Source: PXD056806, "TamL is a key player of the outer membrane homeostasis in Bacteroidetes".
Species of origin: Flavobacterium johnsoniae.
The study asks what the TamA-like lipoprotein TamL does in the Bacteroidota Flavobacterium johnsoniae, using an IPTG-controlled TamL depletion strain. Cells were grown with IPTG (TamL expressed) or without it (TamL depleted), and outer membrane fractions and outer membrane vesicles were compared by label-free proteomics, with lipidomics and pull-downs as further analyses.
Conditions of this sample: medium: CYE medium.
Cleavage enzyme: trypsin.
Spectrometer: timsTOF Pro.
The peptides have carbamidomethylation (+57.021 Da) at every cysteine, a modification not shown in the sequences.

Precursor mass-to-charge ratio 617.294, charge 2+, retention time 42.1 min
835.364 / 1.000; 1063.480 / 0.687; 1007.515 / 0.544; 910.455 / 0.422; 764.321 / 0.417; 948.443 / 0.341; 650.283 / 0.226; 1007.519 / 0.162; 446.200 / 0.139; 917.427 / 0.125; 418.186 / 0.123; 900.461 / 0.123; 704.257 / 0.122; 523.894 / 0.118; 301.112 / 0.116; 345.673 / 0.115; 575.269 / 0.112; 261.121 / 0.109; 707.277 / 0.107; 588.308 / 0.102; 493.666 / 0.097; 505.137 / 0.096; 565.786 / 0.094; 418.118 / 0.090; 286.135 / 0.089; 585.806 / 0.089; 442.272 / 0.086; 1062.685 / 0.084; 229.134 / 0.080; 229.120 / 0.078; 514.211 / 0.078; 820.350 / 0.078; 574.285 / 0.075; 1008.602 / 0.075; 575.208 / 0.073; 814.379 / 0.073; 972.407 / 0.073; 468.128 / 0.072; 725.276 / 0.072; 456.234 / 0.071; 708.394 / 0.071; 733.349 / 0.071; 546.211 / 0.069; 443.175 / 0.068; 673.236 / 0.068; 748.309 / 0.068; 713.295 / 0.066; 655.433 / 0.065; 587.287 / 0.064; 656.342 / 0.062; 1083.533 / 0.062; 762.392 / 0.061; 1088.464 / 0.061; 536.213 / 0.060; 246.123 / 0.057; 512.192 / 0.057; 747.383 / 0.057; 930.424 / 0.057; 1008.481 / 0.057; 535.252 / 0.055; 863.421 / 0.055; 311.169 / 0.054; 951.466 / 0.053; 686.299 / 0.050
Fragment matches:
535.252	y(4)
650.283	y(5) +D
764.321	y(6) +N
835.364	y(7) +A
418.186	y(7) 2+
948.443	y(8) +I
1063.480	y(9) +D
286.135	b(3) +GID
930.424	y(8)-H2O
301.112	int(AND)
505.137	int(NDCD)
Top hit: GIDIANDCDLK
Confidence: 99%
Modified residues: only the fixed ones; Theoretical neutral mass: 1232.5707 Da; Explained intensity: 39%; Bond coverage: 6 of 10